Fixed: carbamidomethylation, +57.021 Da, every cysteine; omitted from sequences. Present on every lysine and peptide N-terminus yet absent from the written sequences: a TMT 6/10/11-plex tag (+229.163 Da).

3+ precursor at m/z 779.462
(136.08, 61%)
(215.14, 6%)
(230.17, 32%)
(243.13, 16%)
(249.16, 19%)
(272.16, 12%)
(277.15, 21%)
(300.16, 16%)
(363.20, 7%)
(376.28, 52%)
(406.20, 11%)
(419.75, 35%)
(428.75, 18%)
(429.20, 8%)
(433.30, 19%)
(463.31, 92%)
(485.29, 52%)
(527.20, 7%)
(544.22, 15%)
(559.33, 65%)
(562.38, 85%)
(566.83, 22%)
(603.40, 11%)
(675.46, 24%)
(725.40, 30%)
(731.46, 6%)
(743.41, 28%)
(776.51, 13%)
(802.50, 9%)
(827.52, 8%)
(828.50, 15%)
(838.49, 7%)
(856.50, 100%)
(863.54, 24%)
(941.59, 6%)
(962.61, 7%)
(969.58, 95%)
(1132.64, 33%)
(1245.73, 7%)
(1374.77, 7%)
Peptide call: LTDPSLLYLEVSTLVSK
Confidence: very strong
Modifications: only the fixed ones; Formula: C102[13C]8H184N20[15N]2O32; Monoisotopic mass: 2335.3656 Da; Organism: Homo sapiens; Precursor neutral mass: 2335.364 Da
Assigned peaks: imm. Y (136.08); int(TL) (215.14); intact tag (230.17); int(LE) (243.13); int(LY-CO) (249.16); int(LY) (277.15); y1 (376.28); int(YLE) (406.20); y2 (463.31); b3 (559.33); y3 (562.38); y4 (675.46); b5-H2O (725.40); b5 (743.41); y5 (776.51); a6 (828.50); b6-H2O (838.49); b6 (856.50); y6 (863.54); a7 (941.59); y7 (962.61); b7 (969.58); b8 (1132.64); b9 (1245.73); b10 (1374.77)

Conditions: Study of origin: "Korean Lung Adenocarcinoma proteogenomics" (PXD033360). Sampled organism(s): Homo sapiens. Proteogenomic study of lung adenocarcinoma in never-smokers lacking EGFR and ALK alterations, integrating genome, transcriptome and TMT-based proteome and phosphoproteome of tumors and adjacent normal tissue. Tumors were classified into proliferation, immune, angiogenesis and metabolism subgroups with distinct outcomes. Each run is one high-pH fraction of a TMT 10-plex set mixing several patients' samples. Experimental condition: material: lung tissue; clinical group: never-smoker lung adenocarcinoma without EGFR or ALK alteration; extract: tryptic peptides, high-pH reversed-phase fraction, global proteome; fraction: 18. The digesting enzyme was trypsin. Instrument: Q Exactive (fragmentation by HCD).